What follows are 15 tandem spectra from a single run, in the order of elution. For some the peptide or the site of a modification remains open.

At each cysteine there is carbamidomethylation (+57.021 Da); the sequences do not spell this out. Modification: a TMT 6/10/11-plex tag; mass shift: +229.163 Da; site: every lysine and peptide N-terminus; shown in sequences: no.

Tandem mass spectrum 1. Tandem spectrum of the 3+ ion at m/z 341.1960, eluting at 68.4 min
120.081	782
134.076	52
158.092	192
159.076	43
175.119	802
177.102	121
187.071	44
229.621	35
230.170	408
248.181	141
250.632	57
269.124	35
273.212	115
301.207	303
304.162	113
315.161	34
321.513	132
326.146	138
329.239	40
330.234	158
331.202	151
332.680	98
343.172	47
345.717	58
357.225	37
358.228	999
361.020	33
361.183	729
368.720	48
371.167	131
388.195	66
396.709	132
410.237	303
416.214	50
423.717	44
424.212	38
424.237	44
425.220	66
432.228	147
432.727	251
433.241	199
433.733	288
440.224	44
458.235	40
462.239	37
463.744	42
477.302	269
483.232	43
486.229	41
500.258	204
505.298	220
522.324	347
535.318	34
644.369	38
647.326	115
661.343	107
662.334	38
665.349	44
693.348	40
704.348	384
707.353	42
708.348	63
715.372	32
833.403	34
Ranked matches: {"AGFRGER": "90%"}
Fragment assignments:
immonium F 120.081
y1-NH3 158.092
internal-GE-CO 159.076
y1 175.119
internal-GE 187.071
whole tag 230.170
y4-NH3^2 250.632
a1 273.212
b1 301.207
y2 304.162
a2 330.234
b4^2 331.202
y5^2 332.680
y3-H2O 343.172
b2 358.228
y3 361.183
b6^2 424.237
a3 477.302
y4-NH3 500.258
b3 505.298
b4-NH3 644.369
y5-NH3 647.326
y6-NH3 704.348

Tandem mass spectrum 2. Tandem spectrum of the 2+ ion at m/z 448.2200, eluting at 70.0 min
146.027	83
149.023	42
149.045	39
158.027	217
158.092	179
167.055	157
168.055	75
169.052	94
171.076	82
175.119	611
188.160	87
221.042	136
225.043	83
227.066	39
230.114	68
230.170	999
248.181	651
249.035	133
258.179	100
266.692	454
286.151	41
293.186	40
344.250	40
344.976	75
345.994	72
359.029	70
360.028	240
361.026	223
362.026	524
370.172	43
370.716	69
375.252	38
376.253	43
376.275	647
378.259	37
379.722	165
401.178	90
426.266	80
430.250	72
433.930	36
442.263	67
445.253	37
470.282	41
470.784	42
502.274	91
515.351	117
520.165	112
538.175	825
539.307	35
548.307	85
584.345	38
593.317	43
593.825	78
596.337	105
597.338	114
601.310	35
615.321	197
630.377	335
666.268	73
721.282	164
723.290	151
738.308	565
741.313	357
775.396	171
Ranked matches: no reliable match

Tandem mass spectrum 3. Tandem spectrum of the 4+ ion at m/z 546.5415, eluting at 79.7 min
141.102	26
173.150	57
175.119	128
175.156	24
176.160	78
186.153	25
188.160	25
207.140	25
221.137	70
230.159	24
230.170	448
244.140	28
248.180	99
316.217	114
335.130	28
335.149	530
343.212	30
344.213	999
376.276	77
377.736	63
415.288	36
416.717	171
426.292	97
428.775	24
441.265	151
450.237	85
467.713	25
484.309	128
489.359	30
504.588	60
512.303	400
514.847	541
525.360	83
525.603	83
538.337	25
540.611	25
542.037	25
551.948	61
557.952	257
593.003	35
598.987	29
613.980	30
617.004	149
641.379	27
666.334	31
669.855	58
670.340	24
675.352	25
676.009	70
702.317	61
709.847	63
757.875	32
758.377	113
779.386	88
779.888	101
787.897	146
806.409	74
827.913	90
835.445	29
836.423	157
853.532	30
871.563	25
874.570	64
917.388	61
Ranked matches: {"NPAPPEGKPSSGRDCR": "80%"}
Fragment assignments:
y1 175.119
whole tag 230.170
a1 316.217
y2 335.149
b1 344.213
internal-GK 415.288
b2 441.265
y10^3 450.237
y8^2 467.713
a3 484.309
b3 512.303
y12^3 525.603
p-H2O^4 542.037
y13^3 557.952
y15^3 613.980
b14^3 617.004
internal-PEGK 641.379
y10-NH3^2 666.334
y12-NH3^2 779.386
y12-NH3^2 isotope 779.888
y12^2 787.897
y13-NH3^2 827.913
b6 835.445
y13^2 836.423
y8-NH3 917.388

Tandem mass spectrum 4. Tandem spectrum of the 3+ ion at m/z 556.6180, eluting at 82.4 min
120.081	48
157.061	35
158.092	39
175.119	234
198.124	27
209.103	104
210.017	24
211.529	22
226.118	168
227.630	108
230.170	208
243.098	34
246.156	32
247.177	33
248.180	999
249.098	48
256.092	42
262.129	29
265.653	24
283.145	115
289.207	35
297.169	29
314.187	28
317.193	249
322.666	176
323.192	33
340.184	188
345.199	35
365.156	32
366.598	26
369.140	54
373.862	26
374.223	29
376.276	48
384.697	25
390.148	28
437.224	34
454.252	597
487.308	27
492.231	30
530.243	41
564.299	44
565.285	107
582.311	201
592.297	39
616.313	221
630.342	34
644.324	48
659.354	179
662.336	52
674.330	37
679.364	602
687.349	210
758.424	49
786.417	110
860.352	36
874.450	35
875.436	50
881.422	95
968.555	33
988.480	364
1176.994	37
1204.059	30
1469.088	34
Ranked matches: unidentified

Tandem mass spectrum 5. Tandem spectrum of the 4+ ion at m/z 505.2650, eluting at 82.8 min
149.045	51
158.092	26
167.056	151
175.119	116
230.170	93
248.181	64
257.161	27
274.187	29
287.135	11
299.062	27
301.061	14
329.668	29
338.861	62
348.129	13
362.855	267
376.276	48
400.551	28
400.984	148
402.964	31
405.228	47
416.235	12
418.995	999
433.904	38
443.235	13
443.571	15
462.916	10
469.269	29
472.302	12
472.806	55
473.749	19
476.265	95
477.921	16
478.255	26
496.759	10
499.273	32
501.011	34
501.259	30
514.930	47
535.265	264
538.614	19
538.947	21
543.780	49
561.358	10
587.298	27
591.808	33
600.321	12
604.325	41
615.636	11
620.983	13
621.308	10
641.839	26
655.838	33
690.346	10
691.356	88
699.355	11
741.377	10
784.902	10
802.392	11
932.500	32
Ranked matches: {"GERGERGDLQSQAMVR": "98%"}
Fragment assignments:
y1-NH3 158.092
y1 175.119
whole tag 230.170
y2-NH3 257.161
y2 274.187
internal-SQA 287.135
b8^3 362.855
b9^3 400.551
y3 405.228
b2 416.235
b10^3 443.235
b10^3 isotope 443.571
y4 476.265
internal-RGER 499.273
p-NH3^4 501.011
p-NH3^4 isotope 501.259
b12^3 514.930
b8-NH3^2 535.265
b13^3 538.614
b13^3 isotope 538.947
b8^2 543.780
y5-NH3 587.298
b9-NH3^2 591.808
b9^2 600.321
y5 604.325
b10-NH3^2 655.838
y6 691.356
b11-NH3^2 699.355
b5-NH3 741.377
y7-NH3 802.392
y8 932.500

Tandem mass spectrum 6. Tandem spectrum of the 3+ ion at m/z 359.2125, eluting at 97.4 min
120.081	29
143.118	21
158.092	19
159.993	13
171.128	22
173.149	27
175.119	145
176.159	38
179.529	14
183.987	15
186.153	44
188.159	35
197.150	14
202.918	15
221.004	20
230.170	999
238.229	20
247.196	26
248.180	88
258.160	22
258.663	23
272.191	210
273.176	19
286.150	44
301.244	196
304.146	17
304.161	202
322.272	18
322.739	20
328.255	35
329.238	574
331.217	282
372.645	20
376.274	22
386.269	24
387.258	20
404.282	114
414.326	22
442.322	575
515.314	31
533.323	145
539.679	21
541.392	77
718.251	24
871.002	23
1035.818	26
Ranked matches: unidentified

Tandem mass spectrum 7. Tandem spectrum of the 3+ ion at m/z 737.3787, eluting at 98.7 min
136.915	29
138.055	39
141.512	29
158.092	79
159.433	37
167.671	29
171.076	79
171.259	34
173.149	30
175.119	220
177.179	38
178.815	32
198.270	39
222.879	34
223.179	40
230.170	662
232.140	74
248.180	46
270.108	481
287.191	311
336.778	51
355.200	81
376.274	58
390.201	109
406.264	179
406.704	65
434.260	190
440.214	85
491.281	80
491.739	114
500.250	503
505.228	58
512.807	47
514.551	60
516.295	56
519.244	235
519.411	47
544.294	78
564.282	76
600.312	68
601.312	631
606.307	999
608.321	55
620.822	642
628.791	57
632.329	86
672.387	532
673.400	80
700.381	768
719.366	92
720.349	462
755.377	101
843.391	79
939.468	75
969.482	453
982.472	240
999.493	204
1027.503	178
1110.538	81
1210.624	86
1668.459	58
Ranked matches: unidentified

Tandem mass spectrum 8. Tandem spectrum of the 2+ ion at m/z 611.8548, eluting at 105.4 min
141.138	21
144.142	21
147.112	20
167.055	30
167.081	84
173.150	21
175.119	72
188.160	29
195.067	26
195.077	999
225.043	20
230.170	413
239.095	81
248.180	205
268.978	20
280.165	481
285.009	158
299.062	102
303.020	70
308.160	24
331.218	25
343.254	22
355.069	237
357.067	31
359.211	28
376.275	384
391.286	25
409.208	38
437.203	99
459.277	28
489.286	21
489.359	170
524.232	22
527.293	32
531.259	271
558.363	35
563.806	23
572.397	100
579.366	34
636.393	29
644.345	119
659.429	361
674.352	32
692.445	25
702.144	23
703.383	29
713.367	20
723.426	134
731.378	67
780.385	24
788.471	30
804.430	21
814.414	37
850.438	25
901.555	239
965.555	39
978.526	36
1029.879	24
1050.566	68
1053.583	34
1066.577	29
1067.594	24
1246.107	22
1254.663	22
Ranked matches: no peptide assigned

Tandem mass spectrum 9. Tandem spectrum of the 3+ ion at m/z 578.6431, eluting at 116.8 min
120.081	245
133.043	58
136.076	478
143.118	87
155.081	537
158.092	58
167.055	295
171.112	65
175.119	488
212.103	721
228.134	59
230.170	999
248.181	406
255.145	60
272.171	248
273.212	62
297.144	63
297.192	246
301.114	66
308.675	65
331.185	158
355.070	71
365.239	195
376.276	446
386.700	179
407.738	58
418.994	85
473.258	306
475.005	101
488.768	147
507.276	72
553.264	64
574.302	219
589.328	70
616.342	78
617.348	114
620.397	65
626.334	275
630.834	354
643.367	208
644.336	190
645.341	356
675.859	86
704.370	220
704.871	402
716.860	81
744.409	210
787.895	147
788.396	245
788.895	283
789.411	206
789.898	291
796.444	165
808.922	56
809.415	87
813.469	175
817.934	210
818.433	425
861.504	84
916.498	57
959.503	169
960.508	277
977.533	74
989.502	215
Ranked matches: none found

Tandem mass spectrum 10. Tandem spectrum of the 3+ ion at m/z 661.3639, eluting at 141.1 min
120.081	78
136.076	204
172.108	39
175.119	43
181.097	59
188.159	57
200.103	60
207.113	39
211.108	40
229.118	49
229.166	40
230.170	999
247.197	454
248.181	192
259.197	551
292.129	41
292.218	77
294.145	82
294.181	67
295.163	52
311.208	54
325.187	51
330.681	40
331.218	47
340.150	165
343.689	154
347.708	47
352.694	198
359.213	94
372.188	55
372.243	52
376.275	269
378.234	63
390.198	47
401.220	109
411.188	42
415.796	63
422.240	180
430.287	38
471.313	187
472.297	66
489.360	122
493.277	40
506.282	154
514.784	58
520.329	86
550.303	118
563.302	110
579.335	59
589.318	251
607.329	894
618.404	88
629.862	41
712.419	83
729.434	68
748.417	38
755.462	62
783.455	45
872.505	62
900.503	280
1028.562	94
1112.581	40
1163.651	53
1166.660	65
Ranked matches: unidentified

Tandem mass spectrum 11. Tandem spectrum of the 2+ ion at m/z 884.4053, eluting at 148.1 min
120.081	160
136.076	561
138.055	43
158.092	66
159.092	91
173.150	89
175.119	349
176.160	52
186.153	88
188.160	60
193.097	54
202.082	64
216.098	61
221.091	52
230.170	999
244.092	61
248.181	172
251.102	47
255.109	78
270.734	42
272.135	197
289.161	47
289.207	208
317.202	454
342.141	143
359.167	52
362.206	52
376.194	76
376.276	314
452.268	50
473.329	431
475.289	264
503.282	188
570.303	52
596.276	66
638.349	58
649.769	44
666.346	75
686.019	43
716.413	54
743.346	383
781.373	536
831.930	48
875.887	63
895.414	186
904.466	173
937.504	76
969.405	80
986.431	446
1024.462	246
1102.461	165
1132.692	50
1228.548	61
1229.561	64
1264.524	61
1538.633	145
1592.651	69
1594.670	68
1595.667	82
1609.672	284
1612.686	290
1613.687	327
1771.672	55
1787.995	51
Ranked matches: no confident match

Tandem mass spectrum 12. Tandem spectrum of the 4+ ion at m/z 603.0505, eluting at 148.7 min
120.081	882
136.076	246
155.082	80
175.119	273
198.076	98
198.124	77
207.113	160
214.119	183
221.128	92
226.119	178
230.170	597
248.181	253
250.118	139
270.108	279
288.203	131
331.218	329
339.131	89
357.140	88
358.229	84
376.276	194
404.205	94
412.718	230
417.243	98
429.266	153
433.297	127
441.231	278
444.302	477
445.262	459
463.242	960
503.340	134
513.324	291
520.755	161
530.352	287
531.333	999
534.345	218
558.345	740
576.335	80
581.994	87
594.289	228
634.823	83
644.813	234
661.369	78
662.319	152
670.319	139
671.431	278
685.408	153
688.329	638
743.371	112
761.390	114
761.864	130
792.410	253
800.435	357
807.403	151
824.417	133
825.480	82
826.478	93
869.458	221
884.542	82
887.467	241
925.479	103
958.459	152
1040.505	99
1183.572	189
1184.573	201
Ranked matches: none found

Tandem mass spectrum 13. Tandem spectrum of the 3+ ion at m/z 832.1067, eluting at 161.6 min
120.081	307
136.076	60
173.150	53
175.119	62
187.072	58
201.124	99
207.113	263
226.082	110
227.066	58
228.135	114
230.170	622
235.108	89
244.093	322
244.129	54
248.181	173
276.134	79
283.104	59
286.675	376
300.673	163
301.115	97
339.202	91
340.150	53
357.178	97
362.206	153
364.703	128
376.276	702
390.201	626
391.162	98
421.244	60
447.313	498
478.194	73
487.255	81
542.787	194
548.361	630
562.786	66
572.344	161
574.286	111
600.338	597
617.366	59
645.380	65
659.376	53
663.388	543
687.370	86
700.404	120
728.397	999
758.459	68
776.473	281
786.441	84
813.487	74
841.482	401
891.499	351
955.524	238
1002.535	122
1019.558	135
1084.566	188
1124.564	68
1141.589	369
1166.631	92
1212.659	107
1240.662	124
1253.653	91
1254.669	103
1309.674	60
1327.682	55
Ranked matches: unassigned

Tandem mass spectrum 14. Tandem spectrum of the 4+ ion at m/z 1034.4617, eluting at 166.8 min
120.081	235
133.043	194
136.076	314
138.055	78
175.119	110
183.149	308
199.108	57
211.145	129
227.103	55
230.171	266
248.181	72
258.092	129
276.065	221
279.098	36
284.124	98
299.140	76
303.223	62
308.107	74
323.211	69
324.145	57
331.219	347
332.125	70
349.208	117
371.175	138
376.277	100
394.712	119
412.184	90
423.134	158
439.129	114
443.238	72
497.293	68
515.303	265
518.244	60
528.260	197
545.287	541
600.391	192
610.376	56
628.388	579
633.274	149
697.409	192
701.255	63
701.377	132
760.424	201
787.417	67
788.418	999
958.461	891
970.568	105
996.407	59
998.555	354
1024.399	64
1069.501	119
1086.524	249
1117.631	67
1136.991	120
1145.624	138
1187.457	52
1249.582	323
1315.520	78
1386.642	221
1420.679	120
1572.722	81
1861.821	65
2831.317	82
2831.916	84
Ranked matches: not identified

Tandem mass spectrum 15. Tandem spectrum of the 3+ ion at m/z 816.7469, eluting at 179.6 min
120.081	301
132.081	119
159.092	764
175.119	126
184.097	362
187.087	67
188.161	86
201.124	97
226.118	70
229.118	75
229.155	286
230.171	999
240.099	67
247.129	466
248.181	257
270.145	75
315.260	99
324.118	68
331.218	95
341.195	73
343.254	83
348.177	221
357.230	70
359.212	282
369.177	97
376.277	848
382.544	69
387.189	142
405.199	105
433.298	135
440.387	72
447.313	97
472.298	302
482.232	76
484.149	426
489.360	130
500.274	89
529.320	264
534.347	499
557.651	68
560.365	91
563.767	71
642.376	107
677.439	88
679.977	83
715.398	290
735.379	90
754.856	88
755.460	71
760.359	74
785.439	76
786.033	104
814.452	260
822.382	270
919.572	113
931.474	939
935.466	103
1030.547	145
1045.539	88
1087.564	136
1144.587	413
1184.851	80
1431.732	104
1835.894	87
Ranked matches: unassigned

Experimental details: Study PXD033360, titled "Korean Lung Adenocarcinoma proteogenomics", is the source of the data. Organism(s): Homo sapiens. Recorded for this sample: material: lung tissue; clinical group: never-smoker lung adenocarcinoma without EGFR or ALK alteration; extract: tryptic peptides, high-pH reversed-phase fraction, global proteome; fraction: 13. The digestion used trypsin. Acquired on Q Exactive with HCD.